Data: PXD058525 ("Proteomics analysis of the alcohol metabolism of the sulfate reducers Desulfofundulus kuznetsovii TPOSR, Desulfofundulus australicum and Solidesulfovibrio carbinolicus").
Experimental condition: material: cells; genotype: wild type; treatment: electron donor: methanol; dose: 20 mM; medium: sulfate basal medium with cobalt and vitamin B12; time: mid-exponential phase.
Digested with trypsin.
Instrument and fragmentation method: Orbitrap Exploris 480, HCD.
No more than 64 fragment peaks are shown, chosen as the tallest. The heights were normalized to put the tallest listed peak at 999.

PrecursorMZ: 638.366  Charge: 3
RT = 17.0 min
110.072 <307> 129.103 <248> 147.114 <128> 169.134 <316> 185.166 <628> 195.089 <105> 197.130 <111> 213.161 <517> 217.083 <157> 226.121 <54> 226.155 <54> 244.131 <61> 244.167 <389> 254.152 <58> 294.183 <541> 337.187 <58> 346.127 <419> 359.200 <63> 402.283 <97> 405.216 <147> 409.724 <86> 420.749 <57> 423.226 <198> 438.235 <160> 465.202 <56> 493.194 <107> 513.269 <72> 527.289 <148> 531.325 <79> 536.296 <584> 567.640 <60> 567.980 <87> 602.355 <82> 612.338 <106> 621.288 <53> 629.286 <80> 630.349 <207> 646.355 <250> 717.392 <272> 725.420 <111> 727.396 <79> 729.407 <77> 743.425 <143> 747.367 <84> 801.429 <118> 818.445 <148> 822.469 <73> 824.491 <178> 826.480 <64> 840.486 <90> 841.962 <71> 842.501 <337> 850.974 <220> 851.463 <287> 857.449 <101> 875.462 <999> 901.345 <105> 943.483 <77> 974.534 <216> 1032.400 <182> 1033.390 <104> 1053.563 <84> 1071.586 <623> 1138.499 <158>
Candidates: {"IVVDKSTVPVGTADEVRK": "confident"}
Mods: none; Theoretical neutral mass: 1912.0629 Da; Bond coverage: 12 of 17; Protein match: UDP-glucose 6-dehydrogenase (C3Y92_12650, A0A4P6I2H5); Position in protein: 115-132; Observed mass: 1912.076 Da; Residues whose order the peaks leave open: I1-V2, D4-T7, V16-R17
What each peak is:
147.114: y(1) +K
402.283: y(3) +VR
531.325: y(4) +E
646.355: y(5) +D
717.392: y(6) +A
359.200: y(6)²⁺
818.445: y(7) +T
409.724: y(7)²⁺
875.462: y(8) +G
438.235: y(8)²⁺
974.534: y(9) +V
1071.586: y(10) +P
536.296: y(10)²⁺
801.429: y(15)²⁺
850.974: y(16)²⁺ +V
213.161: b(2) +IV
743.425: b(7)
842.501: b(8) +V
129.103: y(1)-H2O
857.449: y(8)-H2O
1053.563: y(10)-H2O
527.289: y(10)-H2O²⁺
841.962: y(16)-H2O²⁺
725.420: b(7)-H2O
824.491: b(8)-H2O
185.166: a(2)
169.134: int(VP-CO)
197.130: int(VP)
244.131: int(DK)
254.152: int(PVG)